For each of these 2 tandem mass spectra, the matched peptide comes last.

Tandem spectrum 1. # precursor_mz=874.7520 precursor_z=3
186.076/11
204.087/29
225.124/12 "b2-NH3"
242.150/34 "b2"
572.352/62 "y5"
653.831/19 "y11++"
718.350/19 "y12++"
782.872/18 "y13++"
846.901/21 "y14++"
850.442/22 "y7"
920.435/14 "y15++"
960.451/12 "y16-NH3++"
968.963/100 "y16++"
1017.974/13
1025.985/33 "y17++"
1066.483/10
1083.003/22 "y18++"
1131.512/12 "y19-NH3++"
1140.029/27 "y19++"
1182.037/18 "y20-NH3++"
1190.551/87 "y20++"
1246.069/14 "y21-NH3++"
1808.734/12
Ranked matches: {"IQTNNNPFQEEQRGDYDLNAVR with an M+1 precursor": "secure, 99%"}
Cleavages seen: 12 of 21; Neutral mass: 2621.234 Da (M+1 peak)

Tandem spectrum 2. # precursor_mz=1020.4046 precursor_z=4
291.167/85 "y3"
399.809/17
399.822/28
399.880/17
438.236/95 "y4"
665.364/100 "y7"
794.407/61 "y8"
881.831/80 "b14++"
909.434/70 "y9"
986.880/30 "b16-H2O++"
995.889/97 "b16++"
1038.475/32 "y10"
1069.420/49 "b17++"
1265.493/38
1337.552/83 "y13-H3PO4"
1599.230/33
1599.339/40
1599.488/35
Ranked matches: {"EEERKDDNDEEEEDIDFFEDIDS[Phospho]DEDEGGLFGSK with an M+2 precursor": "probable, 90%"}
Cleavages seen: 9 of 33; Neutral mass: 4077.589 Da (M+2 peak)

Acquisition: Material from Homo sapiens was analysed. The sample: strain: U2OS; material: cells; genotype: stable HA-RelA expression; treatment: etoposide; dose: 50 µM; time: 120 min; medium: DMEM with 10% FBS; extract: anti-HA RelA immunoprecipitation, TiO2 phosphopeptide enrichment. Peptides were produced with trypsin as the protease. The instrument in this experiment was Q Exactive HF; ions were fragmented by HCD.